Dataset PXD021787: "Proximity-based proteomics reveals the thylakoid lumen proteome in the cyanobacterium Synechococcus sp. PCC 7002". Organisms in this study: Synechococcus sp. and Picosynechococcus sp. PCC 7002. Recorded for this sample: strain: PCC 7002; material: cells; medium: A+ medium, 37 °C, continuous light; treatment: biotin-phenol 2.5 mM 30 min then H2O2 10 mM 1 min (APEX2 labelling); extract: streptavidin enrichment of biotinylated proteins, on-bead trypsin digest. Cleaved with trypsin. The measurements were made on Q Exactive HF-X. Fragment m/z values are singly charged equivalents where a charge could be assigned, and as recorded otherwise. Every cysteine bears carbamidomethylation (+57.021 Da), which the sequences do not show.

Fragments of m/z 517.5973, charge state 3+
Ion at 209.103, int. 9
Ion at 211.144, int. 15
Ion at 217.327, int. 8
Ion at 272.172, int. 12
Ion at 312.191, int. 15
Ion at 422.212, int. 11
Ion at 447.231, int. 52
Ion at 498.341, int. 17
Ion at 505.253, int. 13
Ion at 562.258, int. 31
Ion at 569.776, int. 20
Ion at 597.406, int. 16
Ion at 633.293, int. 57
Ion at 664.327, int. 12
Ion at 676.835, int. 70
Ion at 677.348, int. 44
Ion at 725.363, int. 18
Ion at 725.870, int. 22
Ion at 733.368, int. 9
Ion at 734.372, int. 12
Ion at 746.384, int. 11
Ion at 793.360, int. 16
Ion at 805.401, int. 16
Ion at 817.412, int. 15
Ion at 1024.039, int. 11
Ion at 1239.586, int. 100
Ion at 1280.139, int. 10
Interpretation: TPLTEAVALADSQGR, carrying a sodium ion in place of a proton (+21.982 Da) at an undetermined site (0.90)
Protein match: C-phycocyanin subunit alpha (cpcA, P03943)
Residues: 3-17
Measured neutral mass: 1549.770 Da
Annotated peaks: 211.144 is internal PL, 312.191 is b3, 447.231 is y4, 562.258 is y5, 569.776 is y11++, 633.293 is y6, 676.835 is y13++, 725.363 is y14++, 725.870 is y14++ isotope, 734.372 is b7, 746.384 is y7, 805.401 is b8, 817.412 is y8, 1239.586 is y12